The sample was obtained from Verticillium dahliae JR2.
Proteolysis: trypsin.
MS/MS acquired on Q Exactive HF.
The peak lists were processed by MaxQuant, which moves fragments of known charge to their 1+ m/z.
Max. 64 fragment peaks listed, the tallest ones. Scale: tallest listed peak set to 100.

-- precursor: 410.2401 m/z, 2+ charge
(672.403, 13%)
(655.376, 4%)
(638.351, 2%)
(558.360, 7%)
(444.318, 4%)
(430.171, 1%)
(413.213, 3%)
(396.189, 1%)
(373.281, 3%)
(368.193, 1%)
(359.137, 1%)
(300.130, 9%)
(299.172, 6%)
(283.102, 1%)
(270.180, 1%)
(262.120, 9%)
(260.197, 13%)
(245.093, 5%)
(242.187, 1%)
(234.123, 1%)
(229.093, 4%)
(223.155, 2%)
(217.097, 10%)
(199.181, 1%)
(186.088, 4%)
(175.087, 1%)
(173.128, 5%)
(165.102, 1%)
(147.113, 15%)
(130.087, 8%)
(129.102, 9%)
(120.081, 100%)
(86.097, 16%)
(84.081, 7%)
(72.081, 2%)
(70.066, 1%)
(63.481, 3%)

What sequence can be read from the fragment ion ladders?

The precursor is at m/z 410.2401, its charge is 2+, and its neutral mass is 818.466 Da.

y series from the C-terminal end, starting value H2O + H+ (19.018):
y1 147.113: +128.095 = K
y2 260.197: +113.084 = L/I
y3 373.281: +113.084 = L/I
y4 444.318: +71.037 = A
y5 558.360: +114.042 = N
y6 672.403: +114.043 = N
Last y ion to MH+: 147.07 = F

Sequence matched: FNNAILK (theoretical mass 818.465 Da). The masses do not tell L from I, so that choice is not read from the ladders.

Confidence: firm
Peak labels: immonium K-NH3 84.081; immonium L/I 86.097; immonium F 120.081; y1-H2O 129.102; y1-NH3 130.087; y1 147.113; int NA 186.088; int NN 229.093; a2 234.123; y2-H2O 242.187; b2-NH3 245.093; y2 260.197; b2 262.120; int NAI 299.172; int NNA 300.130; b3-NH3 359.137; y3 373.281; int NNAI 413.213; b4-NH3 430.171; y4 444.318; y5 558.360; y6-NH3 655.376; y6 672.403